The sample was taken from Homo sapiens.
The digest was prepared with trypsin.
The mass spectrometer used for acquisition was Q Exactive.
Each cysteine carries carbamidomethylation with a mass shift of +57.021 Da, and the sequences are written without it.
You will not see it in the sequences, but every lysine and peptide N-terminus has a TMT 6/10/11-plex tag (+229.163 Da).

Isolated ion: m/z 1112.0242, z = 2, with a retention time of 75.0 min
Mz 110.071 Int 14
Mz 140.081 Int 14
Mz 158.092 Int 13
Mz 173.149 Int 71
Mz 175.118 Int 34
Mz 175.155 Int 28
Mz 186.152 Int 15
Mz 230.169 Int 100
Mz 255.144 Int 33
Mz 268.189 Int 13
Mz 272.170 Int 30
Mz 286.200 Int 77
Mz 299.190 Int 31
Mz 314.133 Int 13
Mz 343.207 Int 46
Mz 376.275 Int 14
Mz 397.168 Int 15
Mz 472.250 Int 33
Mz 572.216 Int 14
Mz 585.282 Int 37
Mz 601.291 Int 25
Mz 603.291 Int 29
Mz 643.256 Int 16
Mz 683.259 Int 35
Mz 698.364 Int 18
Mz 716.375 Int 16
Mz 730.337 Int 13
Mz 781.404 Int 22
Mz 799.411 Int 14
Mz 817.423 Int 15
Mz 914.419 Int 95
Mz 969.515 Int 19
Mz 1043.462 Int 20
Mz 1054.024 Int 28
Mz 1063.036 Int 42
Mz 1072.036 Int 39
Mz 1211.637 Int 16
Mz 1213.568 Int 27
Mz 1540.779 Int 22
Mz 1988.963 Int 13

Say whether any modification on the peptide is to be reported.
Yes, it is modified: phosphorylation on S1.

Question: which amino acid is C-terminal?
Arginine (R).

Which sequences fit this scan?
S(ph)GGGDLTLGLEPSEEEAPR
Certainty: 99%

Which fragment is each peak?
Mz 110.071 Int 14 ?
Mz 140.081 Int 14 ?
Mz 158.092 Int 13 y1-NH3
Mz 173.149 Int 71 ?
Mz 175.118 Int 34 y1
Mz 175.155 Int 28 ?
Mz 186.152 Int 15 ?
Mz 230.169 Int 100 tag ion
Mz 255.144 Int 33 y2-NH3
Mz 268.189 Int 13 ?
Mz 272.170 Int 30 y2
Mz 286.200 Int 77 ?
Mz 299.190 Int 31 ?
Mz 314.133 Int 13 internal-EPS
Mz 343.207 Int 46 y3
Mz 376.275 Int 14 ?
Mz 397.168 Int 15 b1
Mz 472.250 Int 33 y4
Mz 572.216 Int 14 internal-PSEEE
Mz 585.282 Int 37 b5-H3PO4
Mz 601.291 Int 25 y5
Mz 603.291 Int 29 ?
Mz 643.256 Int 16 internal-PSEEEA
Mz 683.259 Int 35 b5
Mz 698.364 Int 18 b6-H3PO4
Mz 716.375 Int 16 ?
Mz 730.337 Int 13 y6
Mz 781.404 Int 22 ?
Mz 799.411 Int 14 b7-H3PO4
Mz 817.423 Int 15 ?
Mz 914.419 Int 95 y8
Mz 969.515 Int 19 b9-H3PO4
Mz 1043.462 Int 20 y9
Mz 1054.024 Int 28 ?
Mz 1063.036 Int 42 parent-H3PO4²⁺
Mz 1072.036 Int 39 ?
Mz 1211.637 Int 16 b11-H3PO4
Mz 1213.568 Int 27 y11
Mz 1540.779 Int 22 y14
Mz 1988.963 Int 13 ?

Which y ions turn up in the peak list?
y1, y2, y3, y4, y5, y6, y8, y9, y11 and y14.

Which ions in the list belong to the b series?
b1 and b5.